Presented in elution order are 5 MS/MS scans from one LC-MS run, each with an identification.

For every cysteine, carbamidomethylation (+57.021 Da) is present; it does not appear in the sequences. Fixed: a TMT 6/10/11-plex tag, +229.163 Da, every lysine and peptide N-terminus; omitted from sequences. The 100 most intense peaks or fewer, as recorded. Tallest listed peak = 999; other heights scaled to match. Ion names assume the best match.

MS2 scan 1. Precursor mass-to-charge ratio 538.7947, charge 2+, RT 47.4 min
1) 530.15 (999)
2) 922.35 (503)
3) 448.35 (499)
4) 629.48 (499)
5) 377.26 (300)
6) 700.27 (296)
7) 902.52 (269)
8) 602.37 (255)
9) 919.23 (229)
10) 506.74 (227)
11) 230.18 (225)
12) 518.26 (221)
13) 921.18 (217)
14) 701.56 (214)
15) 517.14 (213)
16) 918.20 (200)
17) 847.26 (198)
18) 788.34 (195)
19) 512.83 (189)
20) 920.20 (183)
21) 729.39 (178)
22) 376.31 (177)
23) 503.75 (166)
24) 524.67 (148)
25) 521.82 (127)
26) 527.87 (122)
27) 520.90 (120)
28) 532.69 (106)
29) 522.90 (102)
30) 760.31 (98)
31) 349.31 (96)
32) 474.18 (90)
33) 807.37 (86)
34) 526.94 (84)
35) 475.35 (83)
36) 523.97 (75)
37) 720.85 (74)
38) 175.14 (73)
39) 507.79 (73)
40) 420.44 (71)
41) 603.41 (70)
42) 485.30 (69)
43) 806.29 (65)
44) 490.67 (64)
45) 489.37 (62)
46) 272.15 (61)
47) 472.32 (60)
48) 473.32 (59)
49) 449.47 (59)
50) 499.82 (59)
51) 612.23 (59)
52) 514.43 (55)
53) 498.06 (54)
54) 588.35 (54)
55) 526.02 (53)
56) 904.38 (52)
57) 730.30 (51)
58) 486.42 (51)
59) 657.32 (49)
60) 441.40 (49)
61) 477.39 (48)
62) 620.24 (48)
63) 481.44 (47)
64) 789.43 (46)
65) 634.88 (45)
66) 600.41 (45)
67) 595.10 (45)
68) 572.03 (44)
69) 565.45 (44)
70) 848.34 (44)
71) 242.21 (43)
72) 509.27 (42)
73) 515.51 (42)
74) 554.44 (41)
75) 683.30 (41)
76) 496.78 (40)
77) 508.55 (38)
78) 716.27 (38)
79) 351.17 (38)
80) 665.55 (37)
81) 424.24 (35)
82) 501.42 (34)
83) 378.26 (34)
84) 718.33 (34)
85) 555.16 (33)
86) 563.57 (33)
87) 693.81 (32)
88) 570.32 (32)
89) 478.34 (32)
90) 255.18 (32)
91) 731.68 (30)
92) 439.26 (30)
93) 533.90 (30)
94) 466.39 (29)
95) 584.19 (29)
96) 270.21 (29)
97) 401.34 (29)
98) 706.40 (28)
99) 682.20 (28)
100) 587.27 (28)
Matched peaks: 175.14 = y1, 272.15 = y2-NH3, 349.31 = a1, 377.26 = b1, 378.26 = b1+i, 448.35 = b2, 449.47 = b2+i, 530.15 = precursor-H2O^2, 602.37 = b4, 603.41 = b4+i, 629.48 = y5, 700.27 = y6, 788.34 = b5, 789.43 = b5+i, 902.52 = b6
Top hit: FAPGWNR (0.98)
From protein: RNA-binding protein 6 (RBM6, P78332)
Protein positions: 22-28
Taxon: Homo sapiens
Residues whose order the peaks leave open: P3-G4

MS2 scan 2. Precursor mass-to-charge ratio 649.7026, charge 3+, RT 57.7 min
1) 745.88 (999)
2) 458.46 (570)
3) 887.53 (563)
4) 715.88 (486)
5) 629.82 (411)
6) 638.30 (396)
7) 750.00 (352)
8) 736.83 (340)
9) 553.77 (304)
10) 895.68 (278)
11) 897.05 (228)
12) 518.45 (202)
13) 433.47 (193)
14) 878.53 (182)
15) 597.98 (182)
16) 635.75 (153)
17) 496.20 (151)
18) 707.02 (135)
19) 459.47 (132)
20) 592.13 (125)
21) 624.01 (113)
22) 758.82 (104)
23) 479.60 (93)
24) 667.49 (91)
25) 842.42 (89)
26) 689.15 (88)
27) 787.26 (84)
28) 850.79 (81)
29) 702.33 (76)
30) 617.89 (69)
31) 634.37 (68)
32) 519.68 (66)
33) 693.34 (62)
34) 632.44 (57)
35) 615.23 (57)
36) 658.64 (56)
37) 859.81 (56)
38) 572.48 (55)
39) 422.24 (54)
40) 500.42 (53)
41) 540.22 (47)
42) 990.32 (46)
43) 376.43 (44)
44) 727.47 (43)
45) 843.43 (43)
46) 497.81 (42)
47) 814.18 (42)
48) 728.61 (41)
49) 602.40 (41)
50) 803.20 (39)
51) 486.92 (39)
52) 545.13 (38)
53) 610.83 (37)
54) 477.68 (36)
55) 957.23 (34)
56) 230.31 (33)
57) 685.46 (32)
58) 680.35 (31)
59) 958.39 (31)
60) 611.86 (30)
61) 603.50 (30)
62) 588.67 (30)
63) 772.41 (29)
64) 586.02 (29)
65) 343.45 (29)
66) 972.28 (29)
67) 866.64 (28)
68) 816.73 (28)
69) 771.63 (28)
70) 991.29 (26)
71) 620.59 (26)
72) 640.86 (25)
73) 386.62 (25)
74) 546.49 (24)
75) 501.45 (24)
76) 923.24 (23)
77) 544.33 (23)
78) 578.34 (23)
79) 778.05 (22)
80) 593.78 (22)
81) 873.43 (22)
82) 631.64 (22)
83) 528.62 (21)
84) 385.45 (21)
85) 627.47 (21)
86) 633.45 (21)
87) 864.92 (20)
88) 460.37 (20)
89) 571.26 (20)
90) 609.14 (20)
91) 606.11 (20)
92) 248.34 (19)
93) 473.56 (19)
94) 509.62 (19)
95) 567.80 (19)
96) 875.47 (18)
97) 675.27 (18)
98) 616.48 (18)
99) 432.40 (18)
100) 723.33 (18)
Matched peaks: 343.45 = b1, 458.46 = b2, 459.47 = b2+i, 479.60 = b6^2, 496.20 = y6^2, 518.45 = y4, 553.77 = y7^2, 592.13 = b11^3, 689.15 = y9^2, 715.88 = b8^2, 727.47 = b4, 745.88 = y10^2, 842.42 = b5, 843.43 = b5+i
Top hit: LDLRDDKDTIER (0.95)
From protein: Ras-related C3 botulinum toxin substrate 3 (RAC3, P60763)
Protein positions: 117-128
Taxon: Homo sapiens
Residues whose order the peaks leave open: K7-D8, T9-E11

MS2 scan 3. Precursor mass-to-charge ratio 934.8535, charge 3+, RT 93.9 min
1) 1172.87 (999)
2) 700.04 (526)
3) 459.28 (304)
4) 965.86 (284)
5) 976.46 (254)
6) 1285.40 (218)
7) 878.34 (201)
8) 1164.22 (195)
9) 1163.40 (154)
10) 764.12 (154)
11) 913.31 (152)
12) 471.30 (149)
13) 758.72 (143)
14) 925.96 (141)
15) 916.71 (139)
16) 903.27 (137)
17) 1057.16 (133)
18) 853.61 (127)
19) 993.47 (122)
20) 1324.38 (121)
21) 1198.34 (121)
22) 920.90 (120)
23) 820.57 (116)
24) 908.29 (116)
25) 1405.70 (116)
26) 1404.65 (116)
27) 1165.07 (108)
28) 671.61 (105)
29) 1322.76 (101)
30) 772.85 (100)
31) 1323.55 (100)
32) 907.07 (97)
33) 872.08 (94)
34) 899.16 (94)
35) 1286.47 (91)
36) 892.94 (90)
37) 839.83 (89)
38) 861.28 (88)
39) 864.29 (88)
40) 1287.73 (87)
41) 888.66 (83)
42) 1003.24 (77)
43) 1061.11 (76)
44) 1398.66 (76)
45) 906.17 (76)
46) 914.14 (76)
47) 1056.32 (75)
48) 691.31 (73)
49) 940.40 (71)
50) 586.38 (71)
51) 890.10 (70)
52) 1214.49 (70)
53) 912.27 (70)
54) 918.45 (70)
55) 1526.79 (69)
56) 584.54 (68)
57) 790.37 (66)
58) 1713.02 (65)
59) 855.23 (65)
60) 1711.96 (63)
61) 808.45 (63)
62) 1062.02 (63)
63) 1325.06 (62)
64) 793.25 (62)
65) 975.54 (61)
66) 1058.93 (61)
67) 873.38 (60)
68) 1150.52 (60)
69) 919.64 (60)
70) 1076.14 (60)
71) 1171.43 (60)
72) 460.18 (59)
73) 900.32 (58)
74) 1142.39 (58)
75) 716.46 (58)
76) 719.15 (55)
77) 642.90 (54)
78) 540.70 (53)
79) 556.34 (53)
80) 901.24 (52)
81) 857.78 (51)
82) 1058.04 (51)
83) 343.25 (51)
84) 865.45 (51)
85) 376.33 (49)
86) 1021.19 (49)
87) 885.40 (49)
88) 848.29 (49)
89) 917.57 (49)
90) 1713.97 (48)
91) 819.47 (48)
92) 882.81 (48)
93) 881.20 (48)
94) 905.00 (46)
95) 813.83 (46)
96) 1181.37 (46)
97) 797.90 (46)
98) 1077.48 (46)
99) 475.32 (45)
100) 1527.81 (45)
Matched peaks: 376.33 = y1, 459.28 = b3, 460.18 = b3+i, 475.32 = y2, 556.34 = b4, 586.38 = y3-H2O, 691.31 = y4, 700.04 = b9^2, 764.12 = b10^2, 819.47 = y5, 820.57 = b11^2 or y18^3, 839.83 = y19^3, 864.29 = b12^2, 892.94 = b13^2, 1003.24 = y14^2, 1172.87 = y17^2, 1398.66 = b9, 1404.65 = y11, 1405.70 = y11+i, 1526.79 = b10, 1527.81 = b10+i
Top hit: GGDPLEKQDQISGLSQSEVK (0.99)
From protein: Protein SCAF11 (SCAF11, Q99590)
Protein positions: 519-538
Taxon: Homo sapiens
Residues whose order the peaks leave open: G2-D3, L5-E6, K7-D9, I11-S12, L14-S15, S17-E18

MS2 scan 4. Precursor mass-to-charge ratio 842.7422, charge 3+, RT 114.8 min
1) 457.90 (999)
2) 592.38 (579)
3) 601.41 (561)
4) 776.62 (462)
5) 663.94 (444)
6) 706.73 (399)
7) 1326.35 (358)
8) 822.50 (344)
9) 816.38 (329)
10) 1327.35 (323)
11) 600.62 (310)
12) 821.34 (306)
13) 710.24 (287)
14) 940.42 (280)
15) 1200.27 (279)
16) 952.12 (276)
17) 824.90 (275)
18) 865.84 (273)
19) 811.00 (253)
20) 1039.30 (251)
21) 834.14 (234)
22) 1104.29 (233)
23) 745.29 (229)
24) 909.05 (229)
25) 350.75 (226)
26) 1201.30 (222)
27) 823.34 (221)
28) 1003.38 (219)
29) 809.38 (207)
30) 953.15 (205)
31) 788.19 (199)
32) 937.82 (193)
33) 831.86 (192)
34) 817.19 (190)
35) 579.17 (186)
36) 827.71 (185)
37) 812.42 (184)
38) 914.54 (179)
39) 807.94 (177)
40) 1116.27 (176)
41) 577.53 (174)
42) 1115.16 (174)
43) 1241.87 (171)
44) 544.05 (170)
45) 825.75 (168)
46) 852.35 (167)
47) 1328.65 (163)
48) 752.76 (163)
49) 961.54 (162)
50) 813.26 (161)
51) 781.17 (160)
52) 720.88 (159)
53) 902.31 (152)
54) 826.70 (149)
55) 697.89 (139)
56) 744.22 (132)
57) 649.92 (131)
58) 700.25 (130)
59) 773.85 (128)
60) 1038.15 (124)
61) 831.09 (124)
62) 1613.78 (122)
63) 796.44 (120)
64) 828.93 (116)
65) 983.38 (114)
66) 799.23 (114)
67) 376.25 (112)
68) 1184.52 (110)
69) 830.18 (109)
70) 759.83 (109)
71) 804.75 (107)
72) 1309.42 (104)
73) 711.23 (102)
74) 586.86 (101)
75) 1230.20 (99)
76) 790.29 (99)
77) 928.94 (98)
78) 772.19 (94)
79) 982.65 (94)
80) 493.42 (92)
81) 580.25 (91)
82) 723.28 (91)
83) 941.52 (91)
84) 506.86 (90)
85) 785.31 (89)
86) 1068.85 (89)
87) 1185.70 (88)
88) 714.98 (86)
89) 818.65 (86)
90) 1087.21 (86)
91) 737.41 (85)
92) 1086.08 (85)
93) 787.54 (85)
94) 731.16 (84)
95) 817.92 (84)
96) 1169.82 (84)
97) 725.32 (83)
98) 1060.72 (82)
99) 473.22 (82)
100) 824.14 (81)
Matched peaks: 350.75 = b4^2, 457.90 = b6^2, 579.17 = y4, 580.25 = y4+i, 600.62 = b9^2, 663.94 = y10^2, 700.25 = b4, 706.73 = b11^2, 710.24 = y5, 711.23 = y5+i, 720.88 = y11^2, 781.17 = b5-H2O, 799.23 = b5, 852.35 = b13^2, 909.05 = b14^2, 952.12 = y7, 953.15 = y7+i, 1115.16 = y8, 1200.27 = b9, 1201.30 = b9+i, 1326.35 = y10, 1327.35 = y10+i
Top hit: RAQDVDATNPNYEIMCMIR (0.99)
From protein: Kinesin-like protein KIF2A (KIF2A, O00139)
Protein positions: 184-202
Taxon: Homo sapiens
Residues whose order the peaks leave open: R1-D4, A7-T8, P10-N11, C16-R19

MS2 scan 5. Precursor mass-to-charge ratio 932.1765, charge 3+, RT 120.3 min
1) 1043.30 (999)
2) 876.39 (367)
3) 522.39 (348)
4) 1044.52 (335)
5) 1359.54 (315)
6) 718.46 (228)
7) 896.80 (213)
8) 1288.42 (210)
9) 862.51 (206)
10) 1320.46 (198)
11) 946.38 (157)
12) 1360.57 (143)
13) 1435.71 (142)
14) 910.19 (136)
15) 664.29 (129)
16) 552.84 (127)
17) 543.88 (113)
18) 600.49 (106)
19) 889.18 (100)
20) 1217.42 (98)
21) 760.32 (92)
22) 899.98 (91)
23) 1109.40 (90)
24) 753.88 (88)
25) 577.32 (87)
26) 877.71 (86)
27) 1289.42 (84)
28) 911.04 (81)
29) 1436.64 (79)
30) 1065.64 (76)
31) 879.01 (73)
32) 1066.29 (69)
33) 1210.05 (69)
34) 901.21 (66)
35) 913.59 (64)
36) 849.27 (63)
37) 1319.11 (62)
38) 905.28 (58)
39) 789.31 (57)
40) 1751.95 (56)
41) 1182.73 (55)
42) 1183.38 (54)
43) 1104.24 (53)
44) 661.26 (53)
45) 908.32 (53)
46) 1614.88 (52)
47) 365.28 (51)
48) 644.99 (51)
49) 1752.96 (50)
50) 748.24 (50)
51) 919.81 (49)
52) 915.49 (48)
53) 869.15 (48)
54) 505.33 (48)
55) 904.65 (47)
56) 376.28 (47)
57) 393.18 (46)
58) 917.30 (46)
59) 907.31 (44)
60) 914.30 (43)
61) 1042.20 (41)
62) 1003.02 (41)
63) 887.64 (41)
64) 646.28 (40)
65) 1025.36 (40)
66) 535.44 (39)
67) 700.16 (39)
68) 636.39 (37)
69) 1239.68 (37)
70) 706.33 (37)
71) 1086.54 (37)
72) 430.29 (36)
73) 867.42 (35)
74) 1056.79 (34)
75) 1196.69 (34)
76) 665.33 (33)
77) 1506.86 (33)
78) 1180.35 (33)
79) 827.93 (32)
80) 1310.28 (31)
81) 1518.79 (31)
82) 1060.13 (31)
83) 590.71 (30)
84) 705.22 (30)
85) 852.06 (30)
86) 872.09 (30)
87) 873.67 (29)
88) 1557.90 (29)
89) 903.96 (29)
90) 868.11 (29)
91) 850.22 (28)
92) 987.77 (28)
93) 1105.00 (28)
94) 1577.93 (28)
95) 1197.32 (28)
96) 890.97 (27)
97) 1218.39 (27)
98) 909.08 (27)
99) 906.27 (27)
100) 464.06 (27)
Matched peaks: 376.28 = y1, 430.29 = b2, 505.33 = y2, 522.39 = y8^2, 552.84 = b8^2, 577.32 = b3, 646.28 = b4-H2O, 661.26 = y4, 664.29 = b4, 665.33 = b4+i, 718.46 = y12^2, 748.24 = y5, 753.88 = y13^2, 849.27 = y6, 850.22 = y6+i, 876.39 = b15^2, 889.18 = b6, 896.80 = y16^2, 946.38 = y7, 1025.36 = y8-H2O, 1043.30 = y8, 1109.40 = y20^2, 1180.35 = y9, 1210.05 = b22^2, 1217.42 = b9, 1218.39 = b9+i, 1239.68 = y22^2, 1288.42 = b10, 1289.42 = b10+i, 1320.46 = y11-H2O, 1359.54 = b11, 1360.57 = b11+i, 1435.71 = y12, 1436.64 = y12+i, 1614.88 = b14
Top hit: SLFSPQNTLAAPTGHPPTSGVEK (0.99)
From protein: Regulation of nuclear pre-mRNA domain-containing protein 2 (RPRD2, Q5VT52)
Protein positions: 973-995
Taxon: Homo sapiens
Residues whose order the peaks leave open: P5-Q6, P12-G14, G20-V21

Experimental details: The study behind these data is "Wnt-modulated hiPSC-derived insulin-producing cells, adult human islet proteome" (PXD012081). Taxonomy: Homo sapiens. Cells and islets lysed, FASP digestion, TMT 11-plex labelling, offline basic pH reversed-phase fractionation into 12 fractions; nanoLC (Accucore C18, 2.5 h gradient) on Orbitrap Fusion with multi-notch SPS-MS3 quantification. Recorded for this sample: run type: fraction series; material: hiPSC-derived pancreatic endocrine cells and adult pancreatic islets (mixed in TMT pool); extract: basic pH reversed-phase peptide fraction. enzyme=trypsin. The mass spectrometer used was Orbitrap Fusion, with CID as the fragmentation method. Low-resolution MS/MS; allow 0.5 m/z on fragment masses.